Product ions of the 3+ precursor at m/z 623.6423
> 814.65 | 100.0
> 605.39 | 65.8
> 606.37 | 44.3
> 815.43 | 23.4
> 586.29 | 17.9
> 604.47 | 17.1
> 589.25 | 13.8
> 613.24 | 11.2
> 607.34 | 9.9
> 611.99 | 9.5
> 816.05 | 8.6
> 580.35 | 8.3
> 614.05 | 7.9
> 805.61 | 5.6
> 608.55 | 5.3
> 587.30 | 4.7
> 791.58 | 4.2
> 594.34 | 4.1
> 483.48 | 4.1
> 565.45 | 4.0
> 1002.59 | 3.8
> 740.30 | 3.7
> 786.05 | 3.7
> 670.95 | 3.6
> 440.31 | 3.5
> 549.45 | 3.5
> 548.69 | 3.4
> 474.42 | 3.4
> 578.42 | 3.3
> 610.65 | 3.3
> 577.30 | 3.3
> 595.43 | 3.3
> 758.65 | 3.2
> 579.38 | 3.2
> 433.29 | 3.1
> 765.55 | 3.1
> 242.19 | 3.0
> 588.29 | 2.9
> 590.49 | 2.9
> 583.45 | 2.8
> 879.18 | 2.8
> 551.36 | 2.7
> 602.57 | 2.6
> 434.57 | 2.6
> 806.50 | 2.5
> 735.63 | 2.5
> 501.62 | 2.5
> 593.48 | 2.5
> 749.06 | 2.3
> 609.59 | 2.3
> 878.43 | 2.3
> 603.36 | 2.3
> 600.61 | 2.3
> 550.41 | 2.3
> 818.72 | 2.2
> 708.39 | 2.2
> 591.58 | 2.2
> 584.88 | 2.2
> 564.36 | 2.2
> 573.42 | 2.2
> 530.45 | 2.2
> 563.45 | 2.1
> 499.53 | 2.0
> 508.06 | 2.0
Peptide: LKGTEDEVEKYS[Formyl]ESVK [45%]; else LKGTEDEVEKYSES[Formyl]VK [45%]
Too few site-determining ions to place the modification firmly.
Observed mass: 1867.905 Da
Peaks accounted for (best match): {"814.65": "y14^2+", "586.29": "y15^3+", "604.47": "y10-18^2+", "613.24": "y10^2+", "580.35": "y15-18^3+ or y15-17^3+", "740.30": "y6", "786.05": "y13^2+", "670.95": "y11^2+", "577.30": "y5", "242.19": "b2", "878.43": "y15^2+"}

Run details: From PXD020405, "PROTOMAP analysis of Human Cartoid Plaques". Sample from Homo sapiens. Digestion was done with trypsin. For these spectra the fragmentation method was CID. Low-resolution MS/MS; allow 0.5 m/z on fragment masses.